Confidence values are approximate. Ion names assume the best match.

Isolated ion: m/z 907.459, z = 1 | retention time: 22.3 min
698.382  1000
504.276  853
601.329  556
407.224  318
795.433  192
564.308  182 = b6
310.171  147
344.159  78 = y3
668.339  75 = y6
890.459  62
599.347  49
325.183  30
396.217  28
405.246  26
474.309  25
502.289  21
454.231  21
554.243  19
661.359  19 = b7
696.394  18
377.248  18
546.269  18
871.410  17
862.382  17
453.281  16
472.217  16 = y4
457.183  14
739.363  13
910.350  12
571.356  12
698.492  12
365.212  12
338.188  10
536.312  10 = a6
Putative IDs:
  APAPVQPPM [0.90]
PTMs: none
Chemical formula: C41H66N10O11S
Calculated mass: 906.4633 Da
Share of listed intensity explained: 10%
Backbone bonds with an ion: 4 of 8
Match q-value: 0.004
Protein: AT-rich interactive domain-containing protein 1A (ARID1A, O14497)
Organism: Homo sapiens
Residues the ladder does not order: A1-A3, P4-V5, P8-M9

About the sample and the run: Taxon: Homo sapiens. Sample details: material: pleural effusion cells; clinical group: epithelioid malignant pleural mesothelioma; extract: HLA class I peptides (W6/32 immunoprecipitation). No protease digestion was performed before the peptides were measured. MS/MS acquired on Bruker Daltonics timsTOF series.